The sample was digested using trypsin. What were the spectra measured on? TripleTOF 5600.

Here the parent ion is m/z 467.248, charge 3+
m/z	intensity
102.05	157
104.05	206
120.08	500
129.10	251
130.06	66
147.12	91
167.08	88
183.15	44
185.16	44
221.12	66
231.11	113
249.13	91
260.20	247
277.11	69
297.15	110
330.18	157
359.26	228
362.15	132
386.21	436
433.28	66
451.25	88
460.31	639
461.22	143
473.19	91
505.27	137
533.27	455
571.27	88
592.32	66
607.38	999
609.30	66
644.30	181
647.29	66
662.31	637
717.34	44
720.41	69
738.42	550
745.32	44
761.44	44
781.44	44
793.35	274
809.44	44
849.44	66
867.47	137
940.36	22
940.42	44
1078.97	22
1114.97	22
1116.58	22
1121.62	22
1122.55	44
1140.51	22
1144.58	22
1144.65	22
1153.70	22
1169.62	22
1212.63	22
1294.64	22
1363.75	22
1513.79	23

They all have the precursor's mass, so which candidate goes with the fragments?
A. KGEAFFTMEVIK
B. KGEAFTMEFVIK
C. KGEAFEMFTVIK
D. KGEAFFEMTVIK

Answer: C (KGEAFEMFTVIK). In terms of matched b and y ions, the counts are 7 for A, 6 for B, 12 for C and 9 for D.

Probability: 99%
Peak annotations: y1 at 147.12 | y2 at 260.20 | y3 at 359.26 | y4 at 460.31 | y5 at 607.38 | y6 at 738.42 | y7 at 867.47 | b4 at 386.21 | b5 at 533.27 | b6 at 662.31 | b7 at 793.35 | b8 at 940.42 | y1-H2O at 129.10 | y6-H2O at 720.41 | y7-H2O at 849.44 | b3-H2O at 297.15 | b6-H2O at 644.30 | a5 at 505.27 | E immonium at 102.05 | M immonium at 104.05 | F immonium at 120.08